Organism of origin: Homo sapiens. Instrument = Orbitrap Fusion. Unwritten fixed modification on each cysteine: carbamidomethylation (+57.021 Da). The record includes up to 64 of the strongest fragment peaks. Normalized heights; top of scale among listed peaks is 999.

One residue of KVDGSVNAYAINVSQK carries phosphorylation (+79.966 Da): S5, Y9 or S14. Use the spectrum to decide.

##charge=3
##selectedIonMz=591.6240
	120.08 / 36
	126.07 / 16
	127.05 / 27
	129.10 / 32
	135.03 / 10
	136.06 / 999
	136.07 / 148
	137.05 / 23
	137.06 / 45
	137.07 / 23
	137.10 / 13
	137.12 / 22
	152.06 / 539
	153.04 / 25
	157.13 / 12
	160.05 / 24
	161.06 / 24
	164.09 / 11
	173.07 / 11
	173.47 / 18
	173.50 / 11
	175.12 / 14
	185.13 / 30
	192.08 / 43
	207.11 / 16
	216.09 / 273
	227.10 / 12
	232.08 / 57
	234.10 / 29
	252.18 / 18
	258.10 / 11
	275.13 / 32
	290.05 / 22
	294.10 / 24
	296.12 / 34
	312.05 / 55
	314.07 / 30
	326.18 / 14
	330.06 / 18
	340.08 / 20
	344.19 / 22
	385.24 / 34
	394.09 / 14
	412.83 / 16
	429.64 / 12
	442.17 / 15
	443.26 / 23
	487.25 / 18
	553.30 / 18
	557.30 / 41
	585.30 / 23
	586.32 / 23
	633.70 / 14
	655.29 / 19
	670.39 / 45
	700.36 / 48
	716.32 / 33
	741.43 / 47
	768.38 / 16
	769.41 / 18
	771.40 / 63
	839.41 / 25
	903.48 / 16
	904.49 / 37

The residue carrying it is S14: KVDGSVNAYAINVS(ph)QK. Take y5 at 655.29, y6 at 768.38 and y7 at 839.41: this evidence fits S14 and not Y9. Localization to S14 is in line with b7 at 700.36, b8 at 771.40 and y7 at 839.41; localization to S5 is not.

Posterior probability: 99%
Marked peaks:
442.17: y3
655.29: y5
768.38: y6
839.41: y7
487.25: b5
586.32: b6
700.36: b7
771.40: b8
129.10: y1-H2O
344.19: y3-H3PO4
443.26: y4-H3PO4
557.30: y5-H3PO4
670.39: y6-H3PO4
741.43: y7-H3PO4
904.49: y8-H3PO4
136.07: imm. Y